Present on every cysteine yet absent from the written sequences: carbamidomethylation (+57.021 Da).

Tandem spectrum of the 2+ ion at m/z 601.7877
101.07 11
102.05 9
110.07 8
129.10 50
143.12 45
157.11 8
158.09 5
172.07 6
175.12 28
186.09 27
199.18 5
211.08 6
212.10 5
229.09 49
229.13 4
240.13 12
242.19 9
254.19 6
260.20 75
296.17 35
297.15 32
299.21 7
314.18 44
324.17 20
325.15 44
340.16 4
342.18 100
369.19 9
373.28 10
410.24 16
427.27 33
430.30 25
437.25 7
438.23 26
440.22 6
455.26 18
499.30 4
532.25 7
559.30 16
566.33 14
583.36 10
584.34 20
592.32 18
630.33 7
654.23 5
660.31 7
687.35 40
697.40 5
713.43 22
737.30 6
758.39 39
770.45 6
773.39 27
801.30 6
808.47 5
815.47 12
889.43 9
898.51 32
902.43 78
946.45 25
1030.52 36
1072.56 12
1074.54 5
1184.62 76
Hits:
- GGAAGMAGAGAGAGAR (good, 90%)
Modified residues: none; Calculated monoisotopic mass: 1201.5622 Da; Precursor mass error: -1.1 ppm; Explained intensity: 15%; Stretches of unproven order: G1-A3, G10-A15
Peaks accounted for:
mz,ion
175.12,y1
559.30,y7
630.33,y8
687.35,y9
758.39,y10
889.43,y11
946.45,y12
186.09,b3
157.11,y1-H2O
229.13,y2-NH3
158.09,a3

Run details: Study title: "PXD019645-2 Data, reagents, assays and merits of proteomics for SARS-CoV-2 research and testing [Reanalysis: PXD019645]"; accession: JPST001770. Proteins were subjected to digestion with trypsin. MS instrument: Orbitrap Fusion Lumos.